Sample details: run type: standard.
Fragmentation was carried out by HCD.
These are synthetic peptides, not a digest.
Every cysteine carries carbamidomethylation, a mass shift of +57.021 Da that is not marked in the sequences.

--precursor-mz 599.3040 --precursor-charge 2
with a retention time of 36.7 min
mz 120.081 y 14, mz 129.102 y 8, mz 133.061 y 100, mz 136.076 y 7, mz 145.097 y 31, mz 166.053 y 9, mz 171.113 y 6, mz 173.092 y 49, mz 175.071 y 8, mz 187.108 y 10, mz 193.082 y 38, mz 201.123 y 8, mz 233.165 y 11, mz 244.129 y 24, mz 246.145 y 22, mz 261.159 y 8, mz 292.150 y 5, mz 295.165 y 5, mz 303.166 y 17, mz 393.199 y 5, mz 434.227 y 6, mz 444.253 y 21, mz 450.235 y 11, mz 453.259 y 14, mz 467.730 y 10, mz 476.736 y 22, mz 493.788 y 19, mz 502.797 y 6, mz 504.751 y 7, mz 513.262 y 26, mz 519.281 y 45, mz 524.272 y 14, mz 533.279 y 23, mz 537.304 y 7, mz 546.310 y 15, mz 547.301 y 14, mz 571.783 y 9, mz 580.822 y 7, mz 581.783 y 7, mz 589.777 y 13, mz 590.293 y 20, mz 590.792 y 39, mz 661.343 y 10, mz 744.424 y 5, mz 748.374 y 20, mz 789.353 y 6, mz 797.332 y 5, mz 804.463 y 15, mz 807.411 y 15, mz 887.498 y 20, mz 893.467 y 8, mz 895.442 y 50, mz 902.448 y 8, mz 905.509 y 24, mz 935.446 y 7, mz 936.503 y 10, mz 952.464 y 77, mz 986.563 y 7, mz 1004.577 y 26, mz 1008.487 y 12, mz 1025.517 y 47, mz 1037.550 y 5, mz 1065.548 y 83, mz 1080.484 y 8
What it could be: {"TAAFRNSFGLN": "high"}
Precursor error: -0.3 ppm
Cleavages seen: 9 of 10
Peak assignments:
120.081  immonium F
133.061  y1
145.097  a2
171.113  internal GL
173.092  b2
244.129  b3
246.145  y2
303.166  y3
450.235  y4
467.730  b9-H2O++
476.736  b9++
504.751  y9-NH3++
513.262  y9++
524.272  b10-H2O++
533.279  b10++
547.301  b5
590.293  precursor-H2O++
590.792  precursor-NH3++
661.343  b6
748.374  b7
807.411  y7
895.442  b8
952.464  b9
1008.487  y9-NH3
1025.517  y9
1037.550  a10
1065.548  b10